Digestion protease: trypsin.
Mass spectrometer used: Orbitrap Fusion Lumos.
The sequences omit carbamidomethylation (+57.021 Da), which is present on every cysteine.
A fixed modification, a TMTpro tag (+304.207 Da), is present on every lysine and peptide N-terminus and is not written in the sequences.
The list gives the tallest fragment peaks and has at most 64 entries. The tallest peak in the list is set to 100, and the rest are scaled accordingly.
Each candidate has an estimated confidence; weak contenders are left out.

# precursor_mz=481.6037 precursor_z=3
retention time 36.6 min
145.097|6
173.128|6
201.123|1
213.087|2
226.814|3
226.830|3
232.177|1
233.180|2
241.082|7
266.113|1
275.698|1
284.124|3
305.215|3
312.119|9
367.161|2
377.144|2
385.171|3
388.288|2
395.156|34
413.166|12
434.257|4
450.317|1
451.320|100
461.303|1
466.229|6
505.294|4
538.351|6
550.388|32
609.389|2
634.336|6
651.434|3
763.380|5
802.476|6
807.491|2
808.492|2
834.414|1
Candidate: EAEEAASK (very strong, 99%)
Mods: only the fixed ones; Molecular formula: C49[13C]14H105N11[15N]4O22; Calculated mass: 1441.7910 Da; Error: -1.2 ppm; Matched intensity: 46%; Cleavages seen: 7 of 7; Neutral mass: 1441.789 Da; Order taken from the database: none
Identified fragments: whole tag = 305.215, b1 = 434.257, y1 = 451.320, b2 = 505.294, y2 = 538.351, y3 = 609.389, b3 = 634.336, b4 = 763.380, b5 = 834.414